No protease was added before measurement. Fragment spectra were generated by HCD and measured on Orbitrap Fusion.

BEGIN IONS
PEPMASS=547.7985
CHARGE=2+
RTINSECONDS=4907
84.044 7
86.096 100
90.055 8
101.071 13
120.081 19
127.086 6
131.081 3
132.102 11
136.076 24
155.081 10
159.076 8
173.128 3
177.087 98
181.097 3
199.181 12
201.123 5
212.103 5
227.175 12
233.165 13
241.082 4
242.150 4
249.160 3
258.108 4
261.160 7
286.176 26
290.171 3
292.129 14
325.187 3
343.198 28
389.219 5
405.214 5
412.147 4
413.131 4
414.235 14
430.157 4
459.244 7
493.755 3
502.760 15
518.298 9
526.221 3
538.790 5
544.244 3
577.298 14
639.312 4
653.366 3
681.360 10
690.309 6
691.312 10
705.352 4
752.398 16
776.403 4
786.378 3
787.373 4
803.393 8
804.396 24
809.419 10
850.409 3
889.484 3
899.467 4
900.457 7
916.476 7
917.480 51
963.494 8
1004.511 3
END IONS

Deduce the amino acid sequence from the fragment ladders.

Precursor (2+) at m/z 547.7985: neutral mass 1093.582 Da.

Reading from the C-terminal end, the y series starts at water plus a proton (19.018):
y1 132.102: +113.084 = L/I
y3 286.176: +154.074 = possibly G + P (order not shown)
y4 343.198: +57.022 = G
y5 414.235: +71.037 = A
y6 577.298: +163.063 = Y
y7 705.352: +128.054 = Q
Spacing between the final y ion and MH+: 389.24 = an unassigned stretch

b series, read from the N-terminus, starting from a proton (1.007):
b2 227.175: +226.168 = tentatively L/I + L/I
b4 518.298: +291.123 = possibly Q + Y (order not shown)
b5 681.360: +163.062 = Y
b6 752.398: +71.038 = A
b7 809.419: +57.021 = G
b9 963.494: +154.075 = possibly G + P (order not shown)
Beyond the last b ion, up to the whole peptide (MH+, less water): 113.09 = L/I

Across the two ladders, b 227.175 to the complement of y 705.352: 163.07 = Y

The steps fix <gap 226.168>YQYAG<gap 154.075>L, where a mass stands for residues that they leave open. Mass does not tell L from I, so L stands for either.

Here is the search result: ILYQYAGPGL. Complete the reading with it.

The gap of 226.168 is IL, calculated 226.168.
The gap of 154.075 is PG, calculated 154.074.
The peptide's calculated mass is 1093.581 Da.

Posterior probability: 99%
Fragment ions:
| m/z | ion |
|---|---|
| 84.044 | Q-NH3 immonium |
| 86.096 | L/I immonium |
| 101.071 | Q immonium |
| 127.086 | internal GP-CO |
| 132.102 | y1 |
| 136.076 | Y immonium |
| 155.081 | internal GP |
| 199.181 | a2 |
| 212.103 | internal GPG |
| 227.175 | b2 |
| 286.176 | y3 |
| 292.129 | internal YQ |
| 325.187 | y4-H2O |
| 343.198 | y4 |
| 405.214 | internal LYQ |
| 414.235 | y5 |
| 518.298 | b4 |
| 538.790 | parent-H2O^2 |
| 577.298 | y6 |
| 653.366 | a5 |
| 681.360 | b5 |
| 705.352 | y7 |
| 752.398 | b6 |
| 809.419 | b7 |
| 963.494 | b9 |
Another precursor seems to contribute: FLQEGDLISA, charge 2, m/z 546.78; its peaks: y1 90.055, y2 177.087, b2 261.160, y3 290.171, b3 389.219, b6 690.309, b7 803.393, b8 916.476